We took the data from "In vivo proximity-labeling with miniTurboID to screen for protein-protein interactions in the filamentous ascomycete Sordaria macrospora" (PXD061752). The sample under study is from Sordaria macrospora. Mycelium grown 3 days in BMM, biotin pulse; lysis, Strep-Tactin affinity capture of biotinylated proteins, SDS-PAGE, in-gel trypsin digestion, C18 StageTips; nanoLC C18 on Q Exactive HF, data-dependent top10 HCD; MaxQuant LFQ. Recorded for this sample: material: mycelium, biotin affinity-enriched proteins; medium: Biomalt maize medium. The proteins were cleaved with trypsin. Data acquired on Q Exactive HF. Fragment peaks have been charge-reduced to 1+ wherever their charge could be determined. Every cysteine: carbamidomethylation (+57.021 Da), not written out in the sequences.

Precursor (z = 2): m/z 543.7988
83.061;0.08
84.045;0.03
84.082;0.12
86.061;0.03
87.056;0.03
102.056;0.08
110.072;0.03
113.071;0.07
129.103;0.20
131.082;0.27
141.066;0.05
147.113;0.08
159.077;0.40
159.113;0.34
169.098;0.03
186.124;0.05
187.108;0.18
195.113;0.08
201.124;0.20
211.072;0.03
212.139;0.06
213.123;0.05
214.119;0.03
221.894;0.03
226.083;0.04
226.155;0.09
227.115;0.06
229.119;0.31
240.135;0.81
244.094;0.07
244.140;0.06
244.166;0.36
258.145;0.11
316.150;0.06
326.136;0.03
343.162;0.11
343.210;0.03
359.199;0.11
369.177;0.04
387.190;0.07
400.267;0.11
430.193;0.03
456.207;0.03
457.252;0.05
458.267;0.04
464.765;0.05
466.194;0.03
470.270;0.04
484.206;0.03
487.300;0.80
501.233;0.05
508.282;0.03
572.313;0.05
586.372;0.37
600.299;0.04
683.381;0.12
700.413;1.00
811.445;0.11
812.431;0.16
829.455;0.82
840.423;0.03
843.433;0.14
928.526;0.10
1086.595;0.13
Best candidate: ASVENVSRPK
Estimated probability: 99%
Formula: C45H79N15O16; Monoisotopic mass: 1085.5829 Da; Precursor mass error: +0.1 ppm; Intensity explained: 91%; Cleavages seen: 9 of 9; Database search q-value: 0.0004; Protein: Pyruvate carboxylase (SMACR_05967, A0A8S8ZUM7); Taxon: Sordaria macrospora; Precursor neutral mass: 1085.583 Da
Ions assigned:
- y(1), 147.113
- y(2), 244.166
- y(3), 400.267
- y(4), 487.300
- y(5), 586.372
- y(6), 700.413
- y(7), 829.455
- y(8), 928.526
- y(8)++, 464.765
- y(9)++, 508.282
- b(2), 159.077
- b(3), 258.145
- b(4), 387.190
- b(5), 501.233
- b(6), 600.299
- b(8), 843.433
- y(1)-H2O, 129.103
- y(2)-H2O, 226.155
- y(4)-NH3, 470.270
- y(6)-NH3, 683.381
- y(7)-H2O, 811.445
- y(7)-NH3, 812.431
- b(2)-H2O, 141.066
- b(3)-H2O, 240.135
- b(4)-H2O, 369.177
- b(5)-NH3, 484.206
- a(2), 131.082
- prec, 1086.595
- int(SV-CO), 159.113
- int(SV-H2O), 169.098
- int(NV-CO), 186.124
- int(SV), 187.108
- int(VE-CO), 201.124
- int(NV), 214.119
- int(EN-H2O), 226.083
- int(VE), 229.119
- int(EN), 244.094
- int(SR), 244.140
- int(SVE), 316.150
- int(VEN), 343.162
- int(VSR), 343.210
- int(SVEN), 430.193
- int(NVSR), 457.252
- Imm-E-H2O, 84.045
- Imm-K-NH3, 84.082
- Imm-N, 87.056
- Imm-E, 102.056